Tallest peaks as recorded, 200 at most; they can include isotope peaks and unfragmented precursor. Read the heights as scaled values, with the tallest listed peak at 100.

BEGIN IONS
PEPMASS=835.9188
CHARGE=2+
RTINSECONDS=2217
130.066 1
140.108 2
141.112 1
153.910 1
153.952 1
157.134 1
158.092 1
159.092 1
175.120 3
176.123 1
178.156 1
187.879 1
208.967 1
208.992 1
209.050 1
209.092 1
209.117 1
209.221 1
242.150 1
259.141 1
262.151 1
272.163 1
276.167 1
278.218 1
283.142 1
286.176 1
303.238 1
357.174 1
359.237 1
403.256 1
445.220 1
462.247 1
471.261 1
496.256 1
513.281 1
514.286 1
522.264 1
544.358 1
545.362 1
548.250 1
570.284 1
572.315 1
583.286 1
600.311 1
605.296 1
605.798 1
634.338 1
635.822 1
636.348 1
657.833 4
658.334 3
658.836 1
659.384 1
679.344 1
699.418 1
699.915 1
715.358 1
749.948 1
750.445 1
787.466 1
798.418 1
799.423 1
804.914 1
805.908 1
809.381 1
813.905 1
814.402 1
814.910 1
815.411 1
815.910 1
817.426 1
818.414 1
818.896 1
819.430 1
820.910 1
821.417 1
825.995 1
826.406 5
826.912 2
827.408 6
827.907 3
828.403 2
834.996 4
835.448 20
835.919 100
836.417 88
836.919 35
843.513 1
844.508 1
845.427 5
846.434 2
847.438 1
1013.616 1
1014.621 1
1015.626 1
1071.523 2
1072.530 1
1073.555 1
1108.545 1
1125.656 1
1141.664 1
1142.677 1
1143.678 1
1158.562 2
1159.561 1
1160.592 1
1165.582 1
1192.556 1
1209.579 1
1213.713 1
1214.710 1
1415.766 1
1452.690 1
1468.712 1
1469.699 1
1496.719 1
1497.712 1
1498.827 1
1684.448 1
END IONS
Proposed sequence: K[+56.0262]GDRSPEPGQTWTR
Posterior probability: 85%
Runners-up: anything else (15%)
Precursor error: +3.5 ppm
Matched intensity: 82%
Cleavages seen: 9 of 13
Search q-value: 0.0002
From protein: Neuroblast differentiation-associated protein AHNAK (AHNAK, Q09666)
Protein positions: 89-102
Observed mass: 1669.823 Da
What each peak is:
175.12 y1
276.17 y2
462.25 y3
845.43 y7
1071.52 y9
1158.56 y10
657.83 y11++
242.15 b2
357.17 b3
513.28 b4
600.31 b5
826.41 b7
1108.55 b10
1209.58 b11
605.30 b11++
1496.72 b13
158.09 y1-NH3
259.14 y2-NH3
445.22 y3-NH3
1468.71 y13-H2O
1469.70 y13-NH3
496.26 b4-NH3
583.29 b5-NH3
679.34 b6-H2O
809.38 b7-NH3
1192.56 b11-NH3
157.13 a1
572.32 a5
827.41 parent-NH3++
835.92 parent++
283.14 PGQ internal
159.09 immonium W
176.12 y1 iso1
514.29 b4 iso1
605.80 b11++ iso1
658.33 y11++ iso1
658.84 y11++ iso2
827.91 parent-NH3++ iso1
828.40 parent-NH3++ iso2
836.42 parent++ iso1
836.92 parent++ iso2
846.43 y7 iso1
847.44 y7 iso2
1072.53 y9 iso1
1159.56 y10 iso1
1497.71 b13 iso1

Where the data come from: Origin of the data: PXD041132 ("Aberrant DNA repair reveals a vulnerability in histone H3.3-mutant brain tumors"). The sample analysed here came from Homo sapiens. Sample conditions: strain: U2OS; material: cells (histone gel bands from total extract). The protease used was trypsin. Acquired on Q Exactive HF with HCD.